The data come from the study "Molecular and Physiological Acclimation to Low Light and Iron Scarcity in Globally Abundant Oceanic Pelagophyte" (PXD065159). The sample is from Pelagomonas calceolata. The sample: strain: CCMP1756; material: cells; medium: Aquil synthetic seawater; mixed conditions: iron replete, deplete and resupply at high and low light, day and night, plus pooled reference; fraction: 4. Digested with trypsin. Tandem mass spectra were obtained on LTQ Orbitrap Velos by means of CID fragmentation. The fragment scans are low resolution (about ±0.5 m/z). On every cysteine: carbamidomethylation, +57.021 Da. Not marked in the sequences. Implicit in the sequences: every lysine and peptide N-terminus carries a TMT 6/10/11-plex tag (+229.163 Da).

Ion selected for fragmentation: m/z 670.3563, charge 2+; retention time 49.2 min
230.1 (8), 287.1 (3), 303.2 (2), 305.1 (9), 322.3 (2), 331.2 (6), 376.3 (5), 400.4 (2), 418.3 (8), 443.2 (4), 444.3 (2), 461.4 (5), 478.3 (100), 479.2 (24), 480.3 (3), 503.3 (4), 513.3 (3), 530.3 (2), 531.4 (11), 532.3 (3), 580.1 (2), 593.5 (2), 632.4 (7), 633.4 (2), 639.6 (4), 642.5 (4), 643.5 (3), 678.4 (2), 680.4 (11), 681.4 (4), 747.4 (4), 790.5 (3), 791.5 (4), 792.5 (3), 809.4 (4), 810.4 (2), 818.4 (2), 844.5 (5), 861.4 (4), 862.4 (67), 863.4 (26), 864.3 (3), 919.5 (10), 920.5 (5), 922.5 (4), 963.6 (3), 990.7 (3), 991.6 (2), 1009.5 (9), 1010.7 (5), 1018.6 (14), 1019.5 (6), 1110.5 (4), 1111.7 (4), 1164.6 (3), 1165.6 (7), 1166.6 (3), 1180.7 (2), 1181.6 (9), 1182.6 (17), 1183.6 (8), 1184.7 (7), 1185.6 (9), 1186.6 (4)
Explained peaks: y2 +FR 322.3, y4 +GV 478.3, y5 +D 593.5, y6 +S 680.4, y7 +E 809.4, y8 +L 922.5, y9 +S 1009.5, b1 +T 331.2, b2 +S 418.3, b3 +L 531.4, b5 +ES 747.4, b6 +D 862.4, b7 +G 919.5, b8 +V 1018.6, b9 +F 1165.6, y2-NH3 305.1, y7-H2O 791.5, b2-H2O 400.4, b3-H2O 513.3, b4-H2O 642.5, b6-H2O 844.5, a1 303.2, a3 503.3, a4 632.4, y4 13C 479.2, b3 13C 532.3, y6 13C 681.4, y7 13C 810.4, b6 13C 863.4, b7 13C 920.5, y9 13C 1010.7, b8 13C 1019.5, b9 13C 1166.6
First choice: TSLESDGVFR
Probability correct: 0.99
Theoretical neutral mass: 1338.6982 Da; Precursor error: -0.1 ppm; Share of listed intensity explained: 74%; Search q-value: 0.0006; Taxon: Pelagomonas calceolata